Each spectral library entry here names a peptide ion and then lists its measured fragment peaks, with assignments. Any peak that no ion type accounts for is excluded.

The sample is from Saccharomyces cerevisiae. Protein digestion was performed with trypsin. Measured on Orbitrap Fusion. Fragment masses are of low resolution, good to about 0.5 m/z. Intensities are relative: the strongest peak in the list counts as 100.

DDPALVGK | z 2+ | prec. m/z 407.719
584.5 [100] = y6+
292.9 [87] = y6++
231.1 [55] = b2+
398.6 [32] = parent-H2O++
585.4 [25] = y6+ isotope
203.1 [14] = a2+
204.1 [9] = y2+
303.2 [9] = y3+
611.4 [7] = b6+
147.1 [6] = y1+
512.3 [6] = b5+
487.3 [5] = y5+
187.2 [4] = y2-NH3+
129.0 [3] = y1-H2O+
494.3 [3] = b5-H2O+
593.4 [2] = b6-H2O+
ID confidence: confident, 99%